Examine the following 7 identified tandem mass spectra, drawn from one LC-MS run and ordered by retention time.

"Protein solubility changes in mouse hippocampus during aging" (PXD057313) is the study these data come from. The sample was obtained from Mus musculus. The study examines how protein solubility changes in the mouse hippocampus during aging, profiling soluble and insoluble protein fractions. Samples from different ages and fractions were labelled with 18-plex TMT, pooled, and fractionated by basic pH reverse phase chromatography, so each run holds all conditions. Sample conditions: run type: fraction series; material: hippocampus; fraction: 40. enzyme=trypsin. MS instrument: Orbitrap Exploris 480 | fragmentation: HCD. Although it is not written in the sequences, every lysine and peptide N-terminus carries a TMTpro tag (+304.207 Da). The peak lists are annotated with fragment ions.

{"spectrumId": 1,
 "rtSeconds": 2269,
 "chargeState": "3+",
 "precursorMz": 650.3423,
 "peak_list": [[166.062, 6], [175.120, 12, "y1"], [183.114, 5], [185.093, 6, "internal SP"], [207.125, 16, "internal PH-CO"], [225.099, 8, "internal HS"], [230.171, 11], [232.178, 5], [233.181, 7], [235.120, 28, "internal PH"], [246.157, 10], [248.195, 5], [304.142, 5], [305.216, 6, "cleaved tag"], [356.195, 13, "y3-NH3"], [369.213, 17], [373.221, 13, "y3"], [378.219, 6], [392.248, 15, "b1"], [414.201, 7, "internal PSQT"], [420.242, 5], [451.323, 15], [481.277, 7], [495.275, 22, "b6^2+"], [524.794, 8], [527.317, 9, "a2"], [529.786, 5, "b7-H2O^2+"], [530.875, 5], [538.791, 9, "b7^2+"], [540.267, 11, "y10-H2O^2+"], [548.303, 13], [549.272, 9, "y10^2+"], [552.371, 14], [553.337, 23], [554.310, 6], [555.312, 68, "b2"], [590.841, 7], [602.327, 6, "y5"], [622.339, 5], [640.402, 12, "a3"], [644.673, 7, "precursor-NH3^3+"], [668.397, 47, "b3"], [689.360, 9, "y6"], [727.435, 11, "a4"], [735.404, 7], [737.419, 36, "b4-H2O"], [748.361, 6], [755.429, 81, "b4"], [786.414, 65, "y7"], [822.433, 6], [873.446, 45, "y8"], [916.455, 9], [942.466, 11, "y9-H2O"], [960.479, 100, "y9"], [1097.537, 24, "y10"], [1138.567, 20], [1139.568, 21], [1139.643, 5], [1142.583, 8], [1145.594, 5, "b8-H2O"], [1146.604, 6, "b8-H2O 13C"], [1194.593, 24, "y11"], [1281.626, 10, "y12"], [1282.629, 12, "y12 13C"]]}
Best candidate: SYISPHSSPSQTPTR
How sure: firm
From protein: Autophagy related 2B (Atg2b, A0A1Y7VNP1)

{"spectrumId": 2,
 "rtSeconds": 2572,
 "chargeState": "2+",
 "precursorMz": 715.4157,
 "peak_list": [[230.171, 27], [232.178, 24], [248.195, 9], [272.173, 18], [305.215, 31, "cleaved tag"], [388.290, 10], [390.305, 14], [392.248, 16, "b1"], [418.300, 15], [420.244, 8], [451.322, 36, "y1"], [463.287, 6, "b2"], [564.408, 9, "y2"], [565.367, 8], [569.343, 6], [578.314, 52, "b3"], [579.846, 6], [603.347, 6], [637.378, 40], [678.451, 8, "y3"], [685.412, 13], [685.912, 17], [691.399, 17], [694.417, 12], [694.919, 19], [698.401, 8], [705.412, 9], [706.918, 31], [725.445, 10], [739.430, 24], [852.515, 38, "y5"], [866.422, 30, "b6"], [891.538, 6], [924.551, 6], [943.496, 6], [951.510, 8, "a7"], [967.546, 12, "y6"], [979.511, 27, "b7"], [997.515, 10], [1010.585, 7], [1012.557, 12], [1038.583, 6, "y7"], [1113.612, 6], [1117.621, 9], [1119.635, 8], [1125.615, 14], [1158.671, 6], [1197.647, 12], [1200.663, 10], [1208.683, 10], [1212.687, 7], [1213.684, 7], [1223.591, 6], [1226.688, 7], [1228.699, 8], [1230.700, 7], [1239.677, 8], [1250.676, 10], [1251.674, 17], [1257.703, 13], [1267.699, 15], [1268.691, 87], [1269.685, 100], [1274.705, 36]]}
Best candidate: SADSSNLK
How sure: good
Alternative assignments: SADINSSK (speculative)
Different peptides fit this precursor.

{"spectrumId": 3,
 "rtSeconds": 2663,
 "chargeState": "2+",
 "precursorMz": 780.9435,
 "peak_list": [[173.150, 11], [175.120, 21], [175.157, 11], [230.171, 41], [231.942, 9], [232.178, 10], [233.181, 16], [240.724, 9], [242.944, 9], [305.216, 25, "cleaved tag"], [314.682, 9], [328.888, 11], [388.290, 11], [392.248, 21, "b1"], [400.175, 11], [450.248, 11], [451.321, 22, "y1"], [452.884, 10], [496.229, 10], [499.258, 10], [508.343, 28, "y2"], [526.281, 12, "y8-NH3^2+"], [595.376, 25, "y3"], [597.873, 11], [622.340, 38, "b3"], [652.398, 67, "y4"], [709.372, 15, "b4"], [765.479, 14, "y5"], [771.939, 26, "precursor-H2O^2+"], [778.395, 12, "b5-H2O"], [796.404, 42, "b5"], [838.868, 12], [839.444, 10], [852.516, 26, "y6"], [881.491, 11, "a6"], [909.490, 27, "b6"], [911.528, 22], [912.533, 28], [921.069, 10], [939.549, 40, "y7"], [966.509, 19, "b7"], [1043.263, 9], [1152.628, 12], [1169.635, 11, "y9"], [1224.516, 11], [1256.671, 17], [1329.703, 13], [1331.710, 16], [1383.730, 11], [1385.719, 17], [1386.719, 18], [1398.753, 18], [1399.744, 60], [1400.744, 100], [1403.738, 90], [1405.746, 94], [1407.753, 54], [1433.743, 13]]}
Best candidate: STESSIGSGK
How sure: firm
From protein: Adhesion G protein-coupled receptor L3 (Adgrl3, Q80TS3)

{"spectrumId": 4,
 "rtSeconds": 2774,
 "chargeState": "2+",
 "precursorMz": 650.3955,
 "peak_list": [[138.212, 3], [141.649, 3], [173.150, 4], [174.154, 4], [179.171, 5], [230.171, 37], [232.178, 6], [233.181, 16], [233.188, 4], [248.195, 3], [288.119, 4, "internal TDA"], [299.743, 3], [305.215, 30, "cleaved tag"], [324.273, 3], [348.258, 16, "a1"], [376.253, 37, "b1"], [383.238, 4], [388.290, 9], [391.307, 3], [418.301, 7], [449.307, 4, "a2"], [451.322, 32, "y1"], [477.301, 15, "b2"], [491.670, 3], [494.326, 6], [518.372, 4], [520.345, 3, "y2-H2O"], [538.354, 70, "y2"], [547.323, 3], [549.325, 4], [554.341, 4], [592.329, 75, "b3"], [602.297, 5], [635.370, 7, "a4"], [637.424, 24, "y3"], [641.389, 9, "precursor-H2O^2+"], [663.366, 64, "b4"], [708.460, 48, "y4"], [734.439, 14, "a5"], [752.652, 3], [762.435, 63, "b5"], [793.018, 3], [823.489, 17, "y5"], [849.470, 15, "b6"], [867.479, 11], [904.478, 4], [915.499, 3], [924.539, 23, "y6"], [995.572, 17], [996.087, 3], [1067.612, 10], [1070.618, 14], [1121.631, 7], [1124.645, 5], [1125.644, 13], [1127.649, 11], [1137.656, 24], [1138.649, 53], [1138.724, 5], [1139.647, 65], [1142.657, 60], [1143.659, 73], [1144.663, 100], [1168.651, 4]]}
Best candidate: ATDAVSK
How sure: firm
From protein: Sorting nexin-1 (Snx1, Q9WV80)

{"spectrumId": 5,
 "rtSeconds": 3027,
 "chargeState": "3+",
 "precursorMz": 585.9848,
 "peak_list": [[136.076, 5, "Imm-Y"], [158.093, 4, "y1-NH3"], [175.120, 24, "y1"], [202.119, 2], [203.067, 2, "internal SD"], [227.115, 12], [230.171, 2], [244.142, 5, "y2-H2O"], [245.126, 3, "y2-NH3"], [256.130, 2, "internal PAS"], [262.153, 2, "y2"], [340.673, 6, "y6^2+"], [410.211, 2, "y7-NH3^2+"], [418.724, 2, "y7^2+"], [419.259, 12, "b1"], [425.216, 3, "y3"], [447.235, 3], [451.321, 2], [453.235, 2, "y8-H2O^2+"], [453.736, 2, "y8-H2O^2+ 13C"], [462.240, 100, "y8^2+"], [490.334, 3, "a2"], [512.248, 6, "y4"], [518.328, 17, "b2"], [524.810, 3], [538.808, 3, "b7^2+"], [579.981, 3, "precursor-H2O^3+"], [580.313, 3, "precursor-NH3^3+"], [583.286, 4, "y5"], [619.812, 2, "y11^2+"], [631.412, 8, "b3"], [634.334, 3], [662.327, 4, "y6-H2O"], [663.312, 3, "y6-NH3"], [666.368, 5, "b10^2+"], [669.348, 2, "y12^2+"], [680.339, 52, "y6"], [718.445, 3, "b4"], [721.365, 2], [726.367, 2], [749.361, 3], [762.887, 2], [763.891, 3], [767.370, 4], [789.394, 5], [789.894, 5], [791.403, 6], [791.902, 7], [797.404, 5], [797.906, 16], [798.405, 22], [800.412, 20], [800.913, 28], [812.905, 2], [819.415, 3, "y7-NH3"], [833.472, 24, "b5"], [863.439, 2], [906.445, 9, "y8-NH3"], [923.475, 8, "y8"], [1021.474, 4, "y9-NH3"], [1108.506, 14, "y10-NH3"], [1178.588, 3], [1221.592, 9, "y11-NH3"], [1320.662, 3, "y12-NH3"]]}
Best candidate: NVLSDSRPASYSR
How sure: firm
From protein: Coronin-1B (Coro1b, Q9WUM3)

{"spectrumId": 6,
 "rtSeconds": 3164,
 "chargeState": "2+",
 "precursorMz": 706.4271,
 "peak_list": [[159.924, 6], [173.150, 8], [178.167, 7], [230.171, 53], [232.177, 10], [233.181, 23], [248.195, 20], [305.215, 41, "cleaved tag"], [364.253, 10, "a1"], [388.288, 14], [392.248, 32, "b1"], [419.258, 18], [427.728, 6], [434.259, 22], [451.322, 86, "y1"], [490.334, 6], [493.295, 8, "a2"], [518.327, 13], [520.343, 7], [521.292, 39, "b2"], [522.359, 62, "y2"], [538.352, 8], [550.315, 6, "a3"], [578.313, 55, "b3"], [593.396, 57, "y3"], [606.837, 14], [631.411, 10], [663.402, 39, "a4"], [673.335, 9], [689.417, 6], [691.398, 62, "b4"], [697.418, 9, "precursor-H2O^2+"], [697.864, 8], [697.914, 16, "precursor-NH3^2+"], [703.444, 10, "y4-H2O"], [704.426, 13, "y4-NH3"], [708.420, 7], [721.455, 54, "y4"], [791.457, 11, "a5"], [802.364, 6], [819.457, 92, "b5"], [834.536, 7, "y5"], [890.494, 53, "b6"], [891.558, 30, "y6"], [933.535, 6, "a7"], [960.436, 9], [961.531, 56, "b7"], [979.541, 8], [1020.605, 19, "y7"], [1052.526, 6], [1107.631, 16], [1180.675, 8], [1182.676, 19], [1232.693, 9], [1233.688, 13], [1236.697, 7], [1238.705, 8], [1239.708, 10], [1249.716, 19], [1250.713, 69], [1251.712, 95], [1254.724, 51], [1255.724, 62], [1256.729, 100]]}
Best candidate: SEGIQAAK
How sure: firm
From protein: Zinc finger ZZ-type and EF-hand domain-containing protein 1 (Zzef1, Q5SSH7)

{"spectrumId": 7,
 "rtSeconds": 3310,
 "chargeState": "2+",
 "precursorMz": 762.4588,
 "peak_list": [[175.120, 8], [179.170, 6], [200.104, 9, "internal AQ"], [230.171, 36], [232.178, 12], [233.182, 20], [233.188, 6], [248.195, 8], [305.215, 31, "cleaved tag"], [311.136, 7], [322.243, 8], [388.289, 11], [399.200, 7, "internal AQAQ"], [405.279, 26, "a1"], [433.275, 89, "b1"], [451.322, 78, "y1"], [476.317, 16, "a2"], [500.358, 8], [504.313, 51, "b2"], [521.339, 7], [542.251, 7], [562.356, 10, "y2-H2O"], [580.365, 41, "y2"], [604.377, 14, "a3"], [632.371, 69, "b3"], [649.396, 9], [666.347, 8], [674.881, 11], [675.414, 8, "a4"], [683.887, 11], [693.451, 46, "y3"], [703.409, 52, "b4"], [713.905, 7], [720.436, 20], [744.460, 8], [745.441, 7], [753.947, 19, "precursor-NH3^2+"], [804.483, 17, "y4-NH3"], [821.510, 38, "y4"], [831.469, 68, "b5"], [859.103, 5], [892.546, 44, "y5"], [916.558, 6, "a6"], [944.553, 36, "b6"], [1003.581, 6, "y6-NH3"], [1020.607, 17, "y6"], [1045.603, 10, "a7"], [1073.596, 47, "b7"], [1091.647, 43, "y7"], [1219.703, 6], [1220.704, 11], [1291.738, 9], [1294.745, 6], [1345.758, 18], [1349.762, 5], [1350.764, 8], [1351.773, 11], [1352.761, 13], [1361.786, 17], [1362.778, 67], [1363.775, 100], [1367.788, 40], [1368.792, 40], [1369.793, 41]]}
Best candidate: QAQAQLEK
How sure: firm
From protein: Voltage-dependent L-type calcium channel subunit beta-2 (Cacnb2, Q8CC27)